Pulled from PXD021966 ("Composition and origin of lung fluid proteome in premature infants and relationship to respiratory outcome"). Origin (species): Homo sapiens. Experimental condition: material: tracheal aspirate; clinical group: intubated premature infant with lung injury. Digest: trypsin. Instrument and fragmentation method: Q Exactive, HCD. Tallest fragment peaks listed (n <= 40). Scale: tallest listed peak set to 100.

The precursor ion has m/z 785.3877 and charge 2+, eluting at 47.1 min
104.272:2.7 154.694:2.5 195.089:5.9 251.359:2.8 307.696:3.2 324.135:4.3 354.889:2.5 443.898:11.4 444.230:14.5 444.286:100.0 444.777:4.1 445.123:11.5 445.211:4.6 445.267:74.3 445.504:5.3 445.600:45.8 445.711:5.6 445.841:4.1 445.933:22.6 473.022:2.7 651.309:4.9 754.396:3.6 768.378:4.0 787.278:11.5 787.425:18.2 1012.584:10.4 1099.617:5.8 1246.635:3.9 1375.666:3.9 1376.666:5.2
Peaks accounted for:
1012.58  y_9
1099.62  y_10 +S
1246.64  y_11 +M[Oxidation]
1375.67  y_12 +E
195.09  b_2 +GH
324.14  b_3 +E
1376.67  y_12 isotope
Call: GHEM[Oxidation]SPQVATLIDR
Posterior probability: 0.90
Lower-ranked matches: -
Modifications: oxidation on M4
Formula: C65H108N20O23S
Calculated mass: 1568.7617 Da
Intensity explained: 10%
Observed mass: 1568.761 Da
Order not shown by the fragments: G1-H2, P6-R14